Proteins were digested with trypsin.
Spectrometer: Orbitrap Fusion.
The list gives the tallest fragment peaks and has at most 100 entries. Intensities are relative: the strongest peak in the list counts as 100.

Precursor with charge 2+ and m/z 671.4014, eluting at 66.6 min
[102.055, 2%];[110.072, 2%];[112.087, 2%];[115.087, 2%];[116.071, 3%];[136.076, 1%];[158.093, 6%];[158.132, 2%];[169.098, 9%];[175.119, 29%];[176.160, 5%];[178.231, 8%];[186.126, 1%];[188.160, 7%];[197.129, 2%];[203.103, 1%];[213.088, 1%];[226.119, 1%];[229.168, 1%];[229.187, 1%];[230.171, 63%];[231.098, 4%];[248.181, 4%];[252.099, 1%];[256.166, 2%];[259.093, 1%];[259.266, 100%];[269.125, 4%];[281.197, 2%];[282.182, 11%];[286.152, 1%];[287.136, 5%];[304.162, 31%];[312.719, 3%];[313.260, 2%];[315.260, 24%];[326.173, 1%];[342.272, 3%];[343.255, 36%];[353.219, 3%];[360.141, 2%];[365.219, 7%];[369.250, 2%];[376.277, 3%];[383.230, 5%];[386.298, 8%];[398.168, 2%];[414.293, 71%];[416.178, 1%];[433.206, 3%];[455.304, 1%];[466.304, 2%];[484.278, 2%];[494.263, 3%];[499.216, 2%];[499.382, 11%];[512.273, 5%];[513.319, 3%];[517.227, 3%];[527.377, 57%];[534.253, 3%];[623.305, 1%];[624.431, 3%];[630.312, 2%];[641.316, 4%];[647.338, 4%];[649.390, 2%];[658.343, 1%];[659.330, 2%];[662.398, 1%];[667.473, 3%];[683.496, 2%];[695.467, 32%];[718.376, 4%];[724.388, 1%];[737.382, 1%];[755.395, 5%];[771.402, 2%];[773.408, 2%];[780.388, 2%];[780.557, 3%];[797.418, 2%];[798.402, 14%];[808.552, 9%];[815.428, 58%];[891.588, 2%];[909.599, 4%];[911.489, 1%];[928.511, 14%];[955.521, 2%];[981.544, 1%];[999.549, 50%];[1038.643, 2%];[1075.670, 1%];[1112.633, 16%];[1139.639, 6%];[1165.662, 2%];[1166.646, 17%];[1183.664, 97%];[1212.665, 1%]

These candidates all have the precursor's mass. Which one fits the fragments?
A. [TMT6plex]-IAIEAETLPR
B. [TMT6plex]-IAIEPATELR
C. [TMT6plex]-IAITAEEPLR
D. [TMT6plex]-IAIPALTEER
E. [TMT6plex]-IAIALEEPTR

[TMT6plex]-IAIPALTEER, choice D. Matching the b and y ions to the spectrum gives 7 for A, 7 for B, 7 for C, 17 for D and 7 for E.

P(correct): 99%
Peak annotations: Imm-E = 102.055 | Imm-R-NH3 = 112.087 | y1-NH3 = 158.093 | int. PA = 169.098 | y1 = 175.119 | int. TE-CO = 203.103 | int. TE-H2O = 213.088 | tag ion = 230.171 | int. TE = 231.098 | int. EE = 259.093 | int. AIP = 282.182 | y2-H2O = 286.152 | y2-NH3 = 287.136 | y2 = 304.162 | a1 = 315.260 | b1 = 343.255 | int. AIPA = 353.219 | int. TEE = 360.141 | int. PALT = 383.230 | a2 = 386.298 | b2 = 414.293 | y3-NH3 = 416.178 | y3 = 433.206 | a3 = 499.382 | int. PALTE = 512.273 | y4-NH3 = 517.227 | b3 = 527.377 | y4 = 534.253 | b4 = 624.431 | y5-NH3 = 630.312 | int. PALTEE = 641.316 | y5 = 647.338 | p-H2O 2+ = 662.398 | a5 = 667.473 | b5 = 695.467 | y6 = 718.376 | a6 = 780.557 | y7-H2O = 797.418 | y7-NH3 = 798.402 | b6 = 808.552 | y7 = 815.428 | b7-H2O = 891.588 | b7 = 909.599 | y8-NH3 = 911.489 | y8 = 928.511 | y9-H2O = 981.544 | y9 = 999.549 | b8 = 1038.643